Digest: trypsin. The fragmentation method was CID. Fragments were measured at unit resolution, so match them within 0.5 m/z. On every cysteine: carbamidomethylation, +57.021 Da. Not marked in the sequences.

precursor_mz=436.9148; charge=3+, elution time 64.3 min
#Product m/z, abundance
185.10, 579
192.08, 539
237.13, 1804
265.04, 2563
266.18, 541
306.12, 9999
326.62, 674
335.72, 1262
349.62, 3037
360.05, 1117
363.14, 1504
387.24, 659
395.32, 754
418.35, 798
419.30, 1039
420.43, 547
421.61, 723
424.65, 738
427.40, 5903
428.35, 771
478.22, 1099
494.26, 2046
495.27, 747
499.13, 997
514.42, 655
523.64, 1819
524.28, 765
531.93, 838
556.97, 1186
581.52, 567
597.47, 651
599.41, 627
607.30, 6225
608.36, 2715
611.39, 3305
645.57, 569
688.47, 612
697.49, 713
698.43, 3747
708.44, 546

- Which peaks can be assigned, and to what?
  185.10 (y(1)) | 514.42 (y(4)) | 611.39 (y(5)) | 306.12 (y(5)(2+)) | 599.41 (b(5)) | 698.43 (b(6)) | 349.62 (b(6)(2+))

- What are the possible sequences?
    LK(+8.01)GYEVPELSR(+10.01) | 95%

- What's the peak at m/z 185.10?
  m/z 185.10 = y(1); the last residue (R), charge 1+.

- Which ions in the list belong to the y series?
  y1, y4 and y5.

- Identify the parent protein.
  DNA gyrase subunit A (gyrA, P20831), residues 570 to 580; it is shared, with other genes numbering 6.